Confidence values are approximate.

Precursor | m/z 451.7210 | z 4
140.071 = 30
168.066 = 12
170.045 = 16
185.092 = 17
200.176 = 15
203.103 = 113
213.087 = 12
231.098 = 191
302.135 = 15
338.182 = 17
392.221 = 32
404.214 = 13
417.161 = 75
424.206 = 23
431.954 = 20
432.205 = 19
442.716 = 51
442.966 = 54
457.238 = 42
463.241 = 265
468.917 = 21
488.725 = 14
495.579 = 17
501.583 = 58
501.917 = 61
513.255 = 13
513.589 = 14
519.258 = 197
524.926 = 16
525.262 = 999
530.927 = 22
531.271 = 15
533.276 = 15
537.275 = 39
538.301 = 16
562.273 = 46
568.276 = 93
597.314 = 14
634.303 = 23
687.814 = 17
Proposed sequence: TEADGRVVEGN[+0.9840]HTVYR (prob. 95%)
Mods: deamidation on N11; Calculated monoisotopic mass: 1802.8547 Da; Explained intensity: 71%; Bonds covered: 8 of 15; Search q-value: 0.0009; Precursor neutral mass: 1802.855 Da
Marked peaks: 525.262 is y14+++, 463.241 is y12+++, 231.098 is b2, 203.103 is a2, 568.276 is y15+++, 417.161 is b4, 501.917 is y13+++ isotope, 501.583 is y13+++, 424.206 is y7++, 338.182 is y2, 538.301 is y4, 302.135 is b3, 488.725 is y8++, 213.087 is b2-H2O

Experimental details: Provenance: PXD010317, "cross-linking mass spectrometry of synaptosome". Sample from Mus musculus. Synaptosomes/microsomes isolated by sucrose-gradient centrifugation, cross-linked with 1 mM DSSO, reduced, alkylated, Lys-C/trypsin digested, SCX fractionated; C18 reversed-phase LC on Orbitrap with CID-MS2-MS3-ETD-MS2 acquisition. Sample details: run type: fraction series; strain: C57BL/6; material: hippocampus; extract: synaptosome fraction; treatment: DSSO cross-linking; fraction: SCX fraction 18. Digestion was done with trypsin. Data were collected with CID fragmentation on LTQ Orbitrap Elite.